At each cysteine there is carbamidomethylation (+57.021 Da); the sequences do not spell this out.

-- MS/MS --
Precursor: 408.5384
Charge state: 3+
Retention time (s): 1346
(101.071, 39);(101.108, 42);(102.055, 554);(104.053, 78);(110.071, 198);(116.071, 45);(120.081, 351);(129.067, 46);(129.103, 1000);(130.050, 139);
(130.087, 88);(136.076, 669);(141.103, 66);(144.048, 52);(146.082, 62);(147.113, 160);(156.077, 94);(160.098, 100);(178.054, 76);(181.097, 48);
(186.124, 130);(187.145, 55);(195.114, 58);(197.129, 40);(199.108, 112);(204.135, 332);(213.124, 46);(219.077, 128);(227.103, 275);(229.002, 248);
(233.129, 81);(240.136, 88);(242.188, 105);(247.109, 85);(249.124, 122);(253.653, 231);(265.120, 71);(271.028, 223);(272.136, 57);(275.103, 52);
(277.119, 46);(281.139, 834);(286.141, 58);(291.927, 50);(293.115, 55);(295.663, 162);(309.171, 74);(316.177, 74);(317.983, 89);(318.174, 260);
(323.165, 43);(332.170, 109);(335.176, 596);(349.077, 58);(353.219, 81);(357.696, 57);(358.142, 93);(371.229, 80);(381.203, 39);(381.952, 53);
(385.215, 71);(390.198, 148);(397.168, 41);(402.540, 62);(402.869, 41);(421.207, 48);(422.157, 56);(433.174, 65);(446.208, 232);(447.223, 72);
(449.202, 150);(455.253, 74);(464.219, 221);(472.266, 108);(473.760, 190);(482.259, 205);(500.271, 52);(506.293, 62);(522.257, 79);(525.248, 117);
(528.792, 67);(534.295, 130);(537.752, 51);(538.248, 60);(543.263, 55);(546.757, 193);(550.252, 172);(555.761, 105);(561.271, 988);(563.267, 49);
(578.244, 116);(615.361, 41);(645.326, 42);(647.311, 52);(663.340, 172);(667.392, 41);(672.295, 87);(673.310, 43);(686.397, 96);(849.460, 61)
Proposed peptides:
#1 LKEYEPEMGK (99%)
Mods: none
Molecular formula: C54H86N12O18S
Calculated monoisotopic mass: 1222.5904 Da
Share of listed intensity explained: 54%
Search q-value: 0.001
Precursor neutral mass: 1222.593 Da
Order not fixed by the main ion series: none
What each peak is: imm K at 101.11, imm E at 102.06, imm M at 104.05, y1-18 at 129.10, y1-17 at 130.09, imm Y at 136.08, y1 at 147.11, y2-18 at 186.12, y2 at 204.14, b2 at 242.19, y5-18^2 at 272.14, y5^2 at 281.14, b5-18^2 at 323.17, b5^2 at 332.17, y3 at 335.18, b3-18 at 353.22, PEM internal at 358.14, b3 at 371.23, precursor-18^3 at 402.54, KEY internal at 421.21, EYE internal at 422.16, y4-18 at 446.21, y4 at 464.22, b4 at 534.30, y5-18 at 543.26, y9-18^2 at 546.76, KEYE internal at 550.25, y9^2 at 555.76, y5 at 561.27, b5-18 at 645.33, b5 at 663.34

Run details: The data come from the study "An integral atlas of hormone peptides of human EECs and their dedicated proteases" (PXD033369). organism=Homo sapiens. Conditions of this sample: genotype: wild type. The samples were not digested with a protease. The instrument was Orbitrap Exploris 480.